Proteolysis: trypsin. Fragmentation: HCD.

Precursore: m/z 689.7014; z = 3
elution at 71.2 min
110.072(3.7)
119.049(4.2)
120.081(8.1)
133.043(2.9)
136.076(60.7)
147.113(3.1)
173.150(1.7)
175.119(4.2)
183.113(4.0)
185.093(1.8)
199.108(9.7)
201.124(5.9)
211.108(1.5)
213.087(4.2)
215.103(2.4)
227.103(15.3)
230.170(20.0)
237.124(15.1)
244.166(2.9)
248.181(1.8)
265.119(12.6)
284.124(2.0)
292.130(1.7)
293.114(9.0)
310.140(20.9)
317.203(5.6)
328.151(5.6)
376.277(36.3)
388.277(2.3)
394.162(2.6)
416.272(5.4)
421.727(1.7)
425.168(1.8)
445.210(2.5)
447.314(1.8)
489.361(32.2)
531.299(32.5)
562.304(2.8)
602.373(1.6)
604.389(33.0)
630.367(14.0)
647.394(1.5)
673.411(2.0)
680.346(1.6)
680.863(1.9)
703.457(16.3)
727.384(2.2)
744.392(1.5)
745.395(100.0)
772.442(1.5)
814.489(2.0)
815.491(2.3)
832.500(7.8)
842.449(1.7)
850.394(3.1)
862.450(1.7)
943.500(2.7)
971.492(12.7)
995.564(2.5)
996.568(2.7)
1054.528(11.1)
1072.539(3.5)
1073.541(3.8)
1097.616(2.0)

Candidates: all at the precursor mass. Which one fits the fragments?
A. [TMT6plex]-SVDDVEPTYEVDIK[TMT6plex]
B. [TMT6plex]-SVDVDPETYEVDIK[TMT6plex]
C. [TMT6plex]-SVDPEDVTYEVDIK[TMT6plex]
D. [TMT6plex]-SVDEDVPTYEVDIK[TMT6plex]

Choose B, [TMT6plex]-SVDVDPETYEVDIK[TMT6plex].

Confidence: 99%
Fragment matches: 136.076: Imm-Y | 185.093: internal DP-CO | 199.108: internal PE-CO | 213.087: internal DP | 215.103: internal VD | 227.103: internal PE | 230.170: tag ion | 237.124: internal TY-CO | 265.119: internal TY | 293.114: internal YE | 310.140: internal PET-H2O | 317.203: b1 | 328.151: internal PET | 376.277: y1 | 388.277: a2 | 394.162: internal ETY | 416.272: b2 | 489.361: y2 | 531.299: b3 | 602.373: a4 | 604.389: y3 | 630.367: b4 | 703.457: y4 | 727.384: b5-H2O | 745.395: b5 | 814.489: y5-H2O | 832.500: y5 | 842.449: b6 | 943.500: a7 | 971.492: b7 | 995.564: y6 | 996.568: y6 13C | 1054.528: b8-H2O | 1072.539: b8 | 1073.541: b8 13C